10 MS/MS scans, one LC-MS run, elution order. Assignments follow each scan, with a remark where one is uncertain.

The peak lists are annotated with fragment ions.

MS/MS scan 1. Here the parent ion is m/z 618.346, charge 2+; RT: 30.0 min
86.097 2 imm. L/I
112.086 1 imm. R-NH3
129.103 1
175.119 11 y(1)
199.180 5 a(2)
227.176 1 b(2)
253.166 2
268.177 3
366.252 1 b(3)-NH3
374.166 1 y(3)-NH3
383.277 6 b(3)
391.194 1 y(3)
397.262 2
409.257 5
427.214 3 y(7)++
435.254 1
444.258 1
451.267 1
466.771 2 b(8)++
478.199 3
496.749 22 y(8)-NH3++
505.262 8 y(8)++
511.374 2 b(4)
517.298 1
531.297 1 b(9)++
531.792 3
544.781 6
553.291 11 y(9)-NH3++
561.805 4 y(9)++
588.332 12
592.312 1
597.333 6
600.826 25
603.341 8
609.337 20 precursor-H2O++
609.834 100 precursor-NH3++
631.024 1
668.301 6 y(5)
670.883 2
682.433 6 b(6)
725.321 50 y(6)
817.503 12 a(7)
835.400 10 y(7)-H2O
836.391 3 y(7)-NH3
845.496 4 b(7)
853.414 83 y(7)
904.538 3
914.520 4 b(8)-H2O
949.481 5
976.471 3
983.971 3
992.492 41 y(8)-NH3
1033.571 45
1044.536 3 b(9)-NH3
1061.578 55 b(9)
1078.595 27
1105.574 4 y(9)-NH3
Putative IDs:
#1 LLRKGNYSER (almost certain)

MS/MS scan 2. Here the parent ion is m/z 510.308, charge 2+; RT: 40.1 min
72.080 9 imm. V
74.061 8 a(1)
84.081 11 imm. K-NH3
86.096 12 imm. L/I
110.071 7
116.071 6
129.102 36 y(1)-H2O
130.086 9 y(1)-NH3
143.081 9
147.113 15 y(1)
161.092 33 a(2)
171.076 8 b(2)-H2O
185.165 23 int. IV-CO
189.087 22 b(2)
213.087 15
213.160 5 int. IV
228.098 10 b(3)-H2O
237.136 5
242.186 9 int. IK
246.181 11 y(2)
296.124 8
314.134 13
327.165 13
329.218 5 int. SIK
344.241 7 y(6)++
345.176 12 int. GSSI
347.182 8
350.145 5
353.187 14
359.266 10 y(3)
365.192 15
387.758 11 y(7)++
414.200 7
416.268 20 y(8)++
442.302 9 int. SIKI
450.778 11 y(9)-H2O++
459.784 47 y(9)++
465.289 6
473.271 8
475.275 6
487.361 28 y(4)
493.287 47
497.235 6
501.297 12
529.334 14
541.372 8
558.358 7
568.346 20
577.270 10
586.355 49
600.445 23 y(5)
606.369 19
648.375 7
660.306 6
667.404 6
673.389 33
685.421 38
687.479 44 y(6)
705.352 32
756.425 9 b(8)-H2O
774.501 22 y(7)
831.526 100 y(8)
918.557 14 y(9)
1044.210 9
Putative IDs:
#1 TSGSSIKIVK (almost certain)

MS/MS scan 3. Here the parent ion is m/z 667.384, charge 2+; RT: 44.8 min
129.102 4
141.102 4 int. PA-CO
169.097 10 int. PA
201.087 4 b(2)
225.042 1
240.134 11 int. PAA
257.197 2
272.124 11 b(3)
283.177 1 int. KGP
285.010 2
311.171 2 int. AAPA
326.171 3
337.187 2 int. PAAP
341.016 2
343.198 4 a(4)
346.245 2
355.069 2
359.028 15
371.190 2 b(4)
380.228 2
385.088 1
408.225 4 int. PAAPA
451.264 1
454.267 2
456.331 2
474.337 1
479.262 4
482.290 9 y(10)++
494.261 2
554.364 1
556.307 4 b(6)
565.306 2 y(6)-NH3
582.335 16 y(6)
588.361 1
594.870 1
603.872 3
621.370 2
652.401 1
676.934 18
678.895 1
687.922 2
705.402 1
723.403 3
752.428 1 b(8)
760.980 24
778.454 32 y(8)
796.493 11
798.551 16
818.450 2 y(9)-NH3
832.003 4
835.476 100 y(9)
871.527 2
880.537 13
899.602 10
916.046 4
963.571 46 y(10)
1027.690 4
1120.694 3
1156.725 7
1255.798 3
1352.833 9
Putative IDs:
#1 AEAVKGPVPAAPAR (highly likely)

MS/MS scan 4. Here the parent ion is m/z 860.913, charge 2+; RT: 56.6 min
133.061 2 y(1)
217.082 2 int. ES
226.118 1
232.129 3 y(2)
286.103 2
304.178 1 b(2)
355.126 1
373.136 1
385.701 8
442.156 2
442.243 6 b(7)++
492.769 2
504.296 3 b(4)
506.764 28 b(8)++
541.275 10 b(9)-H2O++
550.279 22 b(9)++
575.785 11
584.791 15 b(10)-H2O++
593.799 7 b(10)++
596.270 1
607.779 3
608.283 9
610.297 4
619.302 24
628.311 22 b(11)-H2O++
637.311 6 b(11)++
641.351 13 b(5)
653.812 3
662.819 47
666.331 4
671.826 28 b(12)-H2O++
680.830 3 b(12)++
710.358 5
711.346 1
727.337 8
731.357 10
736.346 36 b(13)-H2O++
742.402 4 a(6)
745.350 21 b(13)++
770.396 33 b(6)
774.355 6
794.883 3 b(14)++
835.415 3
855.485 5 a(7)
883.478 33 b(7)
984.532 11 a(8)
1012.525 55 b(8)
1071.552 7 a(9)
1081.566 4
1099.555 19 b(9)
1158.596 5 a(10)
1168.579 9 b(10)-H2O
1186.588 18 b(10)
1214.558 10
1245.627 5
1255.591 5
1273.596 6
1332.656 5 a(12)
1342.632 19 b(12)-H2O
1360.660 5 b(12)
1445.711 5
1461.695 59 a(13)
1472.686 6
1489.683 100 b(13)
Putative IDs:
#1 FRISHELESSSSEVN (almost certain)

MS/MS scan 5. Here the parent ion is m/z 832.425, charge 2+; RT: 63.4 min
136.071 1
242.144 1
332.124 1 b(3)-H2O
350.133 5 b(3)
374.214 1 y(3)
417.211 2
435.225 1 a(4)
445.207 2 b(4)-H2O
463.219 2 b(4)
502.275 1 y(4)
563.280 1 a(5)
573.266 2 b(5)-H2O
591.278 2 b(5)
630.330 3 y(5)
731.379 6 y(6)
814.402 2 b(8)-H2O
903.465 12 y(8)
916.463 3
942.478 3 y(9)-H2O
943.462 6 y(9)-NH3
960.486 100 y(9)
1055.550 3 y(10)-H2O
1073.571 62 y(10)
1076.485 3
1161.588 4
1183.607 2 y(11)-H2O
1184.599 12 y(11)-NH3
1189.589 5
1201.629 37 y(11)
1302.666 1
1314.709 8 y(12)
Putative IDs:
#1 EGYLQIGATTQQAQR (almost certain)

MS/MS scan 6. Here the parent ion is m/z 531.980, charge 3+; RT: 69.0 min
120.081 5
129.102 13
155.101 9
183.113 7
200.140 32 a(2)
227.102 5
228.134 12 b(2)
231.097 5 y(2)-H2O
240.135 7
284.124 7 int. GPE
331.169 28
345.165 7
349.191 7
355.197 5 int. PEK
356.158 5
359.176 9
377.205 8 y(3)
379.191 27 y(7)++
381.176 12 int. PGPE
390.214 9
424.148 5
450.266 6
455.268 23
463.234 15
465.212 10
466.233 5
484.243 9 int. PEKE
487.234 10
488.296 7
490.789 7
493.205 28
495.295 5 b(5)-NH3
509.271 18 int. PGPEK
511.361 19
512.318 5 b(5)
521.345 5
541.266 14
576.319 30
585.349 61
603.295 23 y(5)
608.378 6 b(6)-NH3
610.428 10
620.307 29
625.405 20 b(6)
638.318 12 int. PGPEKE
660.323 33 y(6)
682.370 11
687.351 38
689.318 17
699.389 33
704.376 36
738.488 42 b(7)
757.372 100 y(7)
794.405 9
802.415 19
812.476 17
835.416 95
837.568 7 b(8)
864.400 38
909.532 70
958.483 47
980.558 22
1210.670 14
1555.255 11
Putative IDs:
#1 NIGKVLLVPGPEKET (almost certain)
Looks chimeric with: NLMQLNMAK [z=2] - y(3) 349.191, b(3) 359.176, y(4) 463.234, b(4) 487.234, y(5) 576.319, y(6) 704.376, y(7) 835.416

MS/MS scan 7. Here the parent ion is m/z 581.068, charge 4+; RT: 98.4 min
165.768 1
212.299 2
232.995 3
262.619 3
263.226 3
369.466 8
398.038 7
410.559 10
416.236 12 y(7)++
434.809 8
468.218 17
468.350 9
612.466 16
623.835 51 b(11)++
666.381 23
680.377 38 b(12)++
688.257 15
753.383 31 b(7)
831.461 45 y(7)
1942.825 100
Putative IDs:
#1 ARPALEDLRHSLMPMLETLK (about even)

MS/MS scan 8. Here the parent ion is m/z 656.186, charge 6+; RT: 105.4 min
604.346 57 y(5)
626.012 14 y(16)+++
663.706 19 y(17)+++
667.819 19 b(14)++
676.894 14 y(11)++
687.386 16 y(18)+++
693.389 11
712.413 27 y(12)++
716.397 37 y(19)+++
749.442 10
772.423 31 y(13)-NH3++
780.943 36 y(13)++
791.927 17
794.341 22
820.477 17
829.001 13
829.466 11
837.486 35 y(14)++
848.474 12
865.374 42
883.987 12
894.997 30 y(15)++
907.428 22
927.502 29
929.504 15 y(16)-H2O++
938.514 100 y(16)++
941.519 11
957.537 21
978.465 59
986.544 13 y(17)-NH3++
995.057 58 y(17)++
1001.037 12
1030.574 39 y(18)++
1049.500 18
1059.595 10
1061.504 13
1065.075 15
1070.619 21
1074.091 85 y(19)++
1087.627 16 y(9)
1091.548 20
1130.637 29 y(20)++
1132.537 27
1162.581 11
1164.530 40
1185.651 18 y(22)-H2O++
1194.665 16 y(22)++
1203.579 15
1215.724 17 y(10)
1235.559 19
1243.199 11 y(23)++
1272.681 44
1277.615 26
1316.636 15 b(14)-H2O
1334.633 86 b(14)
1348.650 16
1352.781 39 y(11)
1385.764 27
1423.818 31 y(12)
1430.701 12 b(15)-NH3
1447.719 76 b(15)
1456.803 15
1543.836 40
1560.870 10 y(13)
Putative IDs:
#1 VADALANAAGHLDDLPGALSALSDLHAHKLRVDPVNFK (highly likely)

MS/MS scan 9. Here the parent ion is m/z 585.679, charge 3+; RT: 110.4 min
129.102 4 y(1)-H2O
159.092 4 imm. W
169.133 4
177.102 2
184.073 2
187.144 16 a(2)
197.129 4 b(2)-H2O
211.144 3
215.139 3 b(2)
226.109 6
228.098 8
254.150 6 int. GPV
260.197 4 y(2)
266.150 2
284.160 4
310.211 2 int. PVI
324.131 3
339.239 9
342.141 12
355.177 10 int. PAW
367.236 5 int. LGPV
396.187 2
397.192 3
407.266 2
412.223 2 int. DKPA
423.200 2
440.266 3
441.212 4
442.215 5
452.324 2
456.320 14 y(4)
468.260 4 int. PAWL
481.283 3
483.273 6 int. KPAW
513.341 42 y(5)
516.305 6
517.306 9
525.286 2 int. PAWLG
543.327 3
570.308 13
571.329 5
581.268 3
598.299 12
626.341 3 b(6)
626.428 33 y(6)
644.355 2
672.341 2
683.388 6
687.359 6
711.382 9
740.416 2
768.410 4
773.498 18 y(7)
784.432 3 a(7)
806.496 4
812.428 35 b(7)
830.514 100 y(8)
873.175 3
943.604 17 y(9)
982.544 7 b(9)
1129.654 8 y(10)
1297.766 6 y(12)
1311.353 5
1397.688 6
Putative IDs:
#1 TIDKPAWLGFLGPVIK (almost certain)

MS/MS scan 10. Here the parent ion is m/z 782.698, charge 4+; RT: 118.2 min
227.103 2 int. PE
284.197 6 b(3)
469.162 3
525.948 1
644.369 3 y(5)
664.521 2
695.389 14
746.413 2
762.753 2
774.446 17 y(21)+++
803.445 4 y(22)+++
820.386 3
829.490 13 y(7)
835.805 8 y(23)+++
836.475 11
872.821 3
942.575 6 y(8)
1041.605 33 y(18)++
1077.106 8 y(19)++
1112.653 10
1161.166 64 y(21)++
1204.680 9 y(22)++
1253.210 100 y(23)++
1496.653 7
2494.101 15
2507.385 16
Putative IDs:
#1 VLALPEPSPAAPTLRSELELTLGKLEQVR (highly likely)

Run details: Sample origin: Mus musculus. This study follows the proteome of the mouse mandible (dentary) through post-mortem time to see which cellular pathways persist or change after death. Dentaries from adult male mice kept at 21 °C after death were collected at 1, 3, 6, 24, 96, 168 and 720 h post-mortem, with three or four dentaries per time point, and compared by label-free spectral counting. The sample was digested using trypsin. The mass spectrometer was Q Exactive.